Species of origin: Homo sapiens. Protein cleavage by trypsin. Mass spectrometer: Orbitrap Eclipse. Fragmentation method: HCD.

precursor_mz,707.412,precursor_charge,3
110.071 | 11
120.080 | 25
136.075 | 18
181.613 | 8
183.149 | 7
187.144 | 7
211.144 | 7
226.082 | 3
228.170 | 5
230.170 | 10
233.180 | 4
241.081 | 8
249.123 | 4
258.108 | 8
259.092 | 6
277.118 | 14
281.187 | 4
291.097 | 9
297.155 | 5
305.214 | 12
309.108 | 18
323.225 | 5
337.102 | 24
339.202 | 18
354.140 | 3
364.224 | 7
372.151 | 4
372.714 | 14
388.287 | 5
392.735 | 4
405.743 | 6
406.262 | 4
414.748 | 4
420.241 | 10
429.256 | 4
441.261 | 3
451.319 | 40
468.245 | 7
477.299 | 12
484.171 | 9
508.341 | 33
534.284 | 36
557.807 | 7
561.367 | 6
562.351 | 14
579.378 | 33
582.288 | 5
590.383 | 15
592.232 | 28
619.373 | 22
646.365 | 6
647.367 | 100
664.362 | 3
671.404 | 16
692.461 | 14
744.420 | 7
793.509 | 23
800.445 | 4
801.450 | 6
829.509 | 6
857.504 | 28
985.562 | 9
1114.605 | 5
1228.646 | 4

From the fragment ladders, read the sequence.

With m/z 707.412 and charge 3+, the precursor has a neutral mass of 2119.214 Da.

Reading from the C-terminal end, the y series starts at water plus a proton (19.018):
y1 451.319: +432.301 = K(+304.21)
y2 579.378: +128.059 = Q
y3 692.461: +113.083 = L/I
y4 793.509: +101.048 = T
The gap from the last y ion to the whole peptide (MH+) is 1326.71, which corresponds to a gap of unknown composition

In the b series, reading runs from the N-terminus and begins at a proton (1.007):
b1 420.241: +419.234 = D with the terminal +304.21
b2 534.284: +114.043 = N
b3 647.367: +113.083 = L/I
b4 744.420: +97.053 = P
b5 857.504: +113.084 = L/I
b6 985.562: +128.058 = Q
b7 1114.605: +129.043 = E
b8 1228.646: +114.041 = N

From b 1228.646, y 793.509 and the neutral mass: 99.07 = V

The peptide comes out as (+304.21)-DNLPLQENVTIQK(+304.21), calculated mass 2119.213 Da. The masses do not tell L from I, so that choice is not read from the ladders.

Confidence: 0.99
Fragment annotation: internal LP-CO (183.15) | internal LP (211.14) | internal QE (258.11) | tag ion (305.21) | internal PLQ (339.20) | internal QEN-H2O (354.14) | internal QEN (372.15) | b1 (420.24) | y1 (451.32) | internal PLQE (468.25) | b2 (534.28) | y2-H2O (561.37) | y2-NH3 (562.35) | y2 (579.38) | internal PLQEN (582.29) | a3 (619.37) | b3 (647.37) | y3 (692.46) | b4 (744.42) | y4 (793.51) | a5 (829.51) | b5 (857.50) | b6 (985.56) | b7 (1114.61) | b8 (1228.65)